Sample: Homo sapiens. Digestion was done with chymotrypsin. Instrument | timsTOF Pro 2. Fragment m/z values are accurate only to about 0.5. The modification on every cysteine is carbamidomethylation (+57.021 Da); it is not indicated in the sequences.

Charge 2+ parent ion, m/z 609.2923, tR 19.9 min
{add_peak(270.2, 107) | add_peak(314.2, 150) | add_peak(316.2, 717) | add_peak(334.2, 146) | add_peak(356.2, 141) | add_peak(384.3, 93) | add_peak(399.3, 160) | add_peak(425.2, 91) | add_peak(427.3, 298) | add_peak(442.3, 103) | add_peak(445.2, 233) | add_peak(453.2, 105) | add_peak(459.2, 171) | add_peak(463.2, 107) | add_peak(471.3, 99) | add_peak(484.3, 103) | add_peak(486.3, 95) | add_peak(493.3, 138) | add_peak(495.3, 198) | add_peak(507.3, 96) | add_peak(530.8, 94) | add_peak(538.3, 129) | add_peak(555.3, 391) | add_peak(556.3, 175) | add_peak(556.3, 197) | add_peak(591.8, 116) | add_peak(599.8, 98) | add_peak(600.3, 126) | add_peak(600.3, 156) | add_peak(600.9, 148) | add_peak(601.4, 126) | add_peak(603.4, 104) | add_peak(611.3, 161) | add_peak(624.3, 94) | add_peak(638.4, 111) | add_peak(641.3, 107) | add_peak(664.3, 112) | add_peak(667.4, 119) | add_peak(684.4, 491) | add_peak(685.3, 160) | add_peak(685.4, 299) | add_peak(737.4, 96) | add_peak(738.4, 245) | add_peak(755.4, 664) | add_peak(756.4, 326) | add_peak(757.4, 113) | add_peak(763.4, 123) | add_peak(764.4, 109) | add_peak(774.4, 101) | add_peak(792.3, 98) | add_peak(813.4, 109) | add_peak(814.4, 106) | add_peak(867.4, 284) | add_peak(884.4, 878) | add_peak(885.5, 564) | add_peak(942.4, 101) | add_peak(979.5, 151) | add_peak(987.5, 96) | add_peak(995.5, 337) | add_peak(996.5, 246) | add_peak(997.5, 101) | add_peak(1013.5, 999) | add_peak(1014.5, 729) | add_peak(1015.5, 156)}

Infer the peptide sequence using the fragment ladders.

Converting the precursor at m/z 609.2923 (2+) to neutral mass gives 1216.570 Da.

Series: b; read from: N-terminus; start: a proton (1.007):
b 314.2: +313.2 = an open gap
b 427.3: +113.1 = L/I
b 555.3: +128.0 = K/Q
b 684.4: +129.1 = E
b 755.4: +71.0 = A
b 884.4: +129.0 = E
b 1013.5: +129.1 = E
From the last b ion up to MH+ less water: 186.1 = W

Sequence with mass gaps: [313.2 Da]L(K/Q)EAEEW. Any L could be I.

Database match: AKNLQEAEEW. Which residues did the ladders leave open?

Gap 313.2 -> AKN (313.175)
Total: 1216.572 Da calculated, 1216.570 Da from the precursor.

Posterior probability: 99%
Explained peaks: 1013.5 [b9], 884.4 [b8], 1014.5 [b9 isotope], 316.2 [y2-H2O], 755.4 [b7], 885.5 [b8 isotope], 684.4 [b6], 555.3 [b5], 995.5 [b9-H2O], 756.4 [b7 isotope], 427.3 [b4], 867.4 [b8-NH3], 738.4 [b7-NH3], 445.2 [y3-H2O], 556.3 [b5 isotope], 399.3 [a4], 685.3 [b6 isotope], 600.3 [precursor-H2O(2+)], 314.2 [b3], 334.2 [y2], 538.3 [b5-NH3], 667.4 [b6-NH3], 463.2 [y3], 737.4 [b7-H2O]